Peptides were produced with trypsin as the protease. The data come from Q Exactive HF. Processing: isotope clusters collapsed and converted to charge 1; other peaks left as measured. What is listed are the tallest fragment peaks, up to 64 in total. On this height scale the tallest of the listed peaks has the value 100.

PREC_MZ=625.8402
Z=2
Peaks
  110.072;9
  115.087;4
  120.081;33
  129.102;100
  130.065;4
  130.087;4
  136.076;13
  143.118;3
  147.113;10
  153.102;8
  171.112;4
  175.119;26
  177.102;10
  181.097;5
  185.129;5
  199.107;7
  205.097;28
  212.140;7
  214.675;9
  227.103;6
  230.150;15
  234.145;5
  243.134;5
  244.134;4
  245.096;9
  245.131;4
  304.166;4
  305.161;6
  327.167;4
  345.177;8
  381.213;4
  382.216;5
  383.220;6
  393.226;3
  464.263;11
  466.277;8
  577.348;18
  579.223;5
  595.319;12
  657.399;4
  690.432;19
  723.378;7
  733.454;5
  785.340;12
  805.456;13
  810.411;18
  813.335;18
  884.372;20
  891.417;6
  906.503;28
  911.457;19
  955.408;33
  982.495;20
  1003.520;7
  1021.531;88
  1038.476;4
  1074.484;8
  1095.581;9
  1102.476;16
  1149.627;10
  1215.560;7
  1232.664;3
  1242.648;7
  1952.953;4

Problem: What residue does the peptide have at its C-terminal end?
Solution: Arginine (R).

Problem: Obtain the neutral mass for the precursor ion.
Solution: 1249.666 Da, obtained as 2 × (m/z − 1.00728).

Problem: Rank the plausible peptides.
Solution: TKDTDILAAFR - high, 99%

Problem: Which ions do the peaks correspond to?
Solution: 175.119 = y1 +R; 393.226 = y3 +AF; 464.263 = y4 +A; 577.348 = y5 +L; 690.432 = y6 +I; 805.456 = y7 +D; 906.503 = y8 +T; 1021.531 = y9 +D; 1149.627 = y10 +K; 230.150 = b2 +TK; 345.177 = b3 +D; 305.161 = y2-NH3; 1003.520 = y9-H2O; 212.140 = b2-H2O; 327.167 = b3-H2O; 120.081 = immonium F

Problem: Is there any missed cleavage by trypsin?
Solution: Cleavage did not occur after K2; the total is 1.

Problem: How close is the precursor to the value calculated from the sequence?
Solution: Referenced to the computed m/z of 625.8406, the error is -0.6 ppm.